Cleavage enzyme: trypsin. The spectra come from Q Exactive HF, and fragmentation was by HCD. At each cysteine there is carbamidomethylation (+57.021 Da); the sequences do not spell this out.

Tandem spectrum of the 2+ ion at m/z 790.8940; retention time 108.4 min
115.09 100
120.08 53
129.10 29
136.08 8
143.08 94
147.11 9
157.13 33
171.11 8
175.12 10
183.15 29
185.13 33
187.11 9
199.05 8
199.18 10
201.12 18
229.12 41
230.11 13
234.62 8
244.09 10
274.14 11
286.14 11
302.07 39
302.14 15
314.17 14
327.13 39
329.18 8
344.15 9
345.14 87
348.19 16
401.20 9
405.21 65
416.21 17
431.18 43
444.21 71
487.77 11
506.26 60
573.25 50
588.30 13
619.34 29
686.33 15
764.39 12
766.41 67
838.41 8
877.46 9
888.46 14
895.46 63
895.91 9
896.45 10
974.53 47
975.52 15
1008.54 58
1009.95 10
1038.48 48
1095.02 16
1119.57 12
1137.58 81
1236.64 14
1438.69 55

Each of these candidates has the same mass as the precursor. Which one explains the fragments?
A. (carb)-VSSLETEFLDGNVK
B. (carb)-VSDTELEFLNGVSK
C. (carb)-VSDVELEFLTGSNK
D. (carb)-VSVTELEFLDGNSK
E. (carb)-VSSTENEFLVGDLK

(carb)-VSDVELEFLTGSNK, option C. Series b and y, matched ions: 4 for A, 6 for B, 17 for C, 7 for D and 4 for E.

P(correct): 90%
Annotation: 115.09 a1, 120.08 immonium F, 129.10 y1-H2O, 143.08 b1, 147.11 y1, 201.12 VE-CO internal, 229.12 VE internal, 230.11 b2, 302.14 SDV internal, 327.13 b3-H2O, 344.15 DVE internal, 345.14 b3, 348.19 y3, 405.21 y4, 416.21 a4, 431.18 SDVE internal, 444.21 b4, 506.26 y5, 573.25 b5, 619.34 y6, 686.33 b6, 766.41 y7, 877.46 y8-H2O, 895.46 y8, 1008.54 y9, 1119.57 y10-H2O, 1137.58 y10, 1236.64 y11, 1438.69 y13